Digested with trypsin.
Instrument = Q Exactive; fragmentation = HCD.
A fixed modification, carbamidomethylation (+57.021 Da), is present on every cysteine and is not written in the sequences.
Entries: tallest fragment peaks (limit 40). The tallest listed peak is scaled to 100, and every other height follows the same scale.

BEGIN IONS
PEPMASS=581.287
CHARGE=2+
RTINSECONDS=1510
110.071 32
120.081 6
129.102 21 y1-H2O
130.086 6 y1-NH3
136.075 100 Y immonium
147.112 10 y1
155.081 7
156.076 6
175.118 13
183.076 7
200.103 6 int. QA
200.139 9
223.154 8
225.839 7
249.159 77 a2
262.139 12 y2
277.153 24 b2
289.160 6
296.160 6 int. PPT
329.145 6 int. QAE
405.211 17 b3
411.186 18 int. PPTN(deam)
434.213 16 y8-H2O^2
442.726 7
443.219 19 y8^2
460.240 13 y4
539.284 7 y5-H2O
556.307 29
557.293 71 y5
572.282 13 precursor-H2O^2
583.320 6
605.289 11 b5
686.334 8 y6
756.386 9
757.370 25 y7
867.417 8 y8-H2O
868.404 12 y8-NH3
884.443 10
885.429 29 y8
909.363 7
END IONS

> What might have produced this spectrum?
1) YIQAEPPTN(deam)K, 99%

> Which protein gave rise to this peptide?
SWI/SNF complex subunit SMARCC2 (SMARCC2, Q8TAQ2), residues 38 to 47.

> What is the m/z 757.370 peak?
Assignment for m/z 757.370: y7, i.e. the last 7 residues (AEPPTNK), charge 1+.

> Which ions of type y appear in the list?
y1, y2, y4, y5, y6, y7 and y8.